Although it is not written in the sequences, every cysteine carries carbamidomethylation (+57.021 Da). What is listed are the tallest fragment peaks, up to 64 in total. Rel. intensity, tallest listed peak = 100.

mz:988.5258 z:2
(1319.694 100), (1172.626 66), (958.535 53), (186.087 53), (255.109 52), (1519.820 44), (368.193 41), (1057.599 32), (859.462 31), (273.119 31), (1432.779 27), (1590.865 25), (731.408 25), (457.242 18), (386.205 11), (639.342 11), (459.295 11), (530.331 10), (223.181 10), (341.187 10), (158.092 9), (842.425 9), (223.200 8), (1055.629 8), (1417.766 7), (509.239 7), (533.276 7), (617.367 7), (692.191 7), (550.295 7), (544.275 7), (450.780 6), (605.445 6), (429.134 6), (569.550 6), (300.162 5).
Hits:
1. NASLASLFDVVQNSAQALK (confidence 0.99)
Modifications: none
Formula: C86H142N24O29
Error: -0.2 ppm
Share of listed intensity explained: 87%
Bond coverage: 14 of 18
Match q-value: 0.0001
Organism: Nitrososphaera viennensis
Measured neutral mass: 1975.037 Da
Order not fixed by the main ion series: N1-A2, Q16-K19
Peak identities: a2 (158.092), b2 (186.087), b3-H2O (255.109), b3 (273.119), b4-H2O (368.193), b4 (386.205), b5 (457.242), y4 (459.295), y5 (530.331), b6 (544.275), y6 (617.367), b7-H2O (639.342), y7 (731.408), y8-NH3 (842.425), y8 (859.462), y9 (958.535), y10 (1057.599), y11 (1172.626), y12 (1319.694), y13 (1432.779), y14 (1519.820), y15 (1590.865)

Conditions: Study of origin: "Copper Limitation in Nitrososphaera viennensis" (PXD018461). Material from Nitrososphaera viennensis EN76 was analysed. The sample: strain: EN76; material: cells; treatment: copper limitation (TETA chelator); time: 13 days; extract: TRIzol protein extract. Peptides were produced with trypsin as the protease. The instrument was Q Exactive Plus. Multiply charged fragments may be listed at their singly charged m/z, since the data were charge-deconvoluted.